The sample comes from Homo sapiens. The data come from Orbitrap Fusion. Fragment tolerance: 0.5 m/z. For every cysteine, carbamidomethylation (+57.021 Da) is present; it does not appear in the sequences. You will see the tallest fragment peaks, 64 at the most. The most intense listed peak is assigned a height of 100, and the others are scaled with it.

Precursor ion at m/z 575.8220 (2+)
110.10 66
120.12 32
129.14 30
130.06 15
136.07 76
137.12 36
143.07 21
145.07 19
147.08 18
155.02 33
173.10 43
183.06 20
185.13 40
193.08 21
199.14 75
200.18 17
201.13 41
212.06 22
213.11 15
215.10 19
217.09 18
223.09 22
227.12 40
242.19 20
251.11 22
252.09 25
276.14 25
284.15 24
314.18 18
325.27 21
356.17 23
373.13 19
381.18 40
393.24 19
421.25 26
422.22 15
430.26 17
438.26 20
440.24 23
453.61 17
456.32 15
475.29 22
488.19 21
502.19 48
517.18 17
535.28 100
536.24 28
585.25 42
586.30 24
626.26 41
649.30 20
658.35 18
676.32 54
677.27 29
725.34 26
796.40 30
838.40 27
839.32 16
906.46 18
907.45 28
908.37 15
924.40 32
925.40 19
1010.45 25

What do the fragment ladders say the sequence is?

With m/z 575.8220 and charge 2+, the precursor has a neutral mass of 1149.629 Da.

Reading from the C-terminal end, the y series starts at water plus a proton (19.018):
y? 155.02: +136.00 = a gap, not read here
y? 284.15: +129.13 = E
y? 381.18: +97.03 = P
y? 438.26: +57.08 = G
y? 535.28: +97.02 = P
y? 649.30: +114.02 = N
y? 796.40: +147.10 = F
y? 924.40: +128.00 = K/Q
Interval from the last y ion to the full peptide (MH+): 226.24 = a gap (could be E + P, or L/I + L/I, in either order)

b series, reading in from the N-terminus, initial value a proton (1.007):
b2 227.12: +226.11 = a gap (could be E + P, or L/I + L/I, in either order)
b4 502.19: +275.07 = a gap (could be C(+57.02) + D, or F + K/Q, or K/Q + M(+15.99), in either order)

What the steps support is <226.11>(K/Q)FNPGPE<136.00>; they leave the rest open.

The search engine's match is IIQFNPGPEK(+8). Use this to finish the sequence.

II weighs 226.168, for the gap of 226.11.
K(+8) weighs 136.109, for the gap of 136.00.
Peptide mass: 1149.627 Da (calculated).

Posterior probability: 0.99
Assignments:
120.12,imm(F)
155.02,y1
199.14,a2
227.12,b2
284.15,y2
325.27,y6++
381.18,y3
438.26,y4
502.19,b4
535.28,y5
536.24,y5 isotope
649.30,y6
796.40,y7
924.40,y8
925.40,y8 isotope